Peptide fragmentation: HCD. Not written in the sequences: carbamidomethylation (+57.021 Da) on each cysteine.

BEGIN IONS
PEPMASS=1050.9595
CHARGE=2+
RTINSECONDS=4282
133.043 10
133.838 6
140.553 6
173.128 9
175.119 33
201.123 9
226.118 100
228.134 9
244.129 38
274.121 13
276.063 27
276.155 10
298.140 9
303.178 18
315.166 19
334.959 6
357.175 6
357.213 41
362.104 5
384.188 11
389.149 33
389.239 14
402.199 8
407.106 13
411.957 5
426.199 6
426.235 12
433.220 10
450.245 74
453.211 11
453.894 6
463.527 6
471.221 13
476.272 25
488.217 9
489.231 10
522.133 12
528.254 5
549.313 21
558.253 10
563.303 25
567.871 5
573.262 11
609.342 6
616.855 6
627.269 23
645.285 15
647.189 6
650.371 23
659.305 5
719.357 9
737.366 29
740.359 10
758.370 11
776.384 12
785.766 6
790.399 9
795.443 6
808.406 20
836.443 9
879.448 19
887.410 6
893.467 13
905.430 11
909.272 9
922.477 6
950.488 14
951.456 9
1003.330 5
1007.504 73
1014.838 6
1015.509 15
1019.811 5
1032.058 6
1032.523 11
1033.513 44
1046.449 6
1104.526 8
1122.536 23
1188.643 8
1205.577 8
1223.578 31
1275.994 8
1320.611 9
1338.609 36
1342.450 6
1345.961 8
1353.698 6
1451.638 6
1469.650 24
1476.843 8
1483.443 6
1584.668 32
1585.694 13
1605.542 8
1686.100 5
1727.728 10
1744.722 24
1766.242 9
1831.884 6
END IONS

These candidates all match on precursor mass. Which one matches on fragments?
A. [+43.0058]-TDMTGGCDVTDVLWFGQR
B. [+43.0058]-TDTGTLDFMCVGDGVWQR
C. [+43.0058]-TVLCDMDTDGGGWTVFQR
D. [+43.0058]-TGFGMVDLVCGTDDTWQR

The answer is [+43.0058]-TVLCDMDTDGGGWTVFQR, option C.

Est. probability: 99%
Peak identities: 133.043 imm. C(cam), 173.128 TV-CO internal, 175.119 y1, 201.123 TV internal, 226.118 b2-H2O, 244.129 b2, 274.121 LC internal, 276.063 CD internal, 303.178 y2, 357.213 b3, 362.104 DMD internal, 389.149 LCD internal, 407.106 CDM internal, 433.220 y3-NH3, 450.245 y3, 488.217 VLCD internal, 522.133 CDMD internal, 549.313 y4, 650.371 y5, 836.443 y6, 893.467 y7, 950.488 y8, 1007.504 y9, 1104.526 y10-H2O, 1122.536 y10, 1205.577 y11-H2O, 1223.578 y11, 1320.611 y12-H2O, 1338.609 y12, 1451.638 y13-H2O, 1469.650 y13, 1584.668 y14, 1744.722 y15